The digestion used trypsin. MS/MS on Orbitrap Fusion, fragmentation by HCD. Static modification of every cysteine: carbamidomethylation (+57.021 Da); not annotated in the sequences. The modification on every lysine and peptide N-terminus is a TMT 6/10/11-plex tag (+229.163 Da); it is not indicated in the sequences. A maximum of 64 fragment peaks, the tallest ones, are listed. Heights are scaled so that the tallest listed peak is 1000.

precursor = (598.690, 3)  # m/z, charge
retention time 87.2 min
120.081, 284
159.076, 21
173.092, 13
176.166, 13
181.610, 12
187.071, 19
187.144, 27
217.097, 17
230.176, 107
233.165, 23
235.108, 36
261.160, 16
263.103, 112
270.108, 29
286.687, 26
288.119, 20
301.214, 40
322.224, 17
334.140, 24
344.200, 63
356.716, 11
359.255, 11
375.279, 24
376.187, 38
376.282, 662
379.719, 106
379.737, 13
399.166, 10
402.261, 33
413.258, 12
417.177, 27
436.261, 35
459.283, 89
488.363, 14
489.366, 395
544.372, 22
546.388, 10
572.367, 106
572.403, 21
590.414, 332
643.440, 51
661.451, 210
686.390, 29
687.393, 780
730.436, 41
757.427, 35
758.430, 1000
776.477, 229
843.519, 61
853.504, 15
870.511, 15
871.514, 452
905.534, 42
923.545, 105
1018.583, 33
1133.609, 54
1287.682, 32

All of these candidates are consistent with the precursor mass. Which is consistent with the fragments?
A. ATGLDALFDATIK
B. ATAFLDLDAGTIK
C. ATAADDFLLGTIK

(A)

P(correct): 0.99
Fragment annotation:
b6	758.430
b5	687.393
y1	376.282
b7	871.514
y2	489.366
y3	590.414
F immonium	120.081
y5	776.477
y4	661.451
int FD	263.103
b4	572.367
y6	923.545
b3	459.283
a7	843.519
b9	1133.609
y4-H2O	643.440
y6-H2O	905.534
a6	730.436
b1	301.214
int LFD	376.187
int FD-CO	235.108
b8	1018.583
b2	402.261
b11-H2O	1287.682
int DAT-H2O	270.108
int FDA	334.140
int LF-CO	233.165
a4	544.372
int TG	159.076
y3-H2O	572.403
int DAT	288.119
int DA	187.071
y4-H2O^2+	322.224
int LF	261.160
b7-H2O	853.504
y5-H2O^2+	379.737
int AT	173.092
y1-NH3	359.255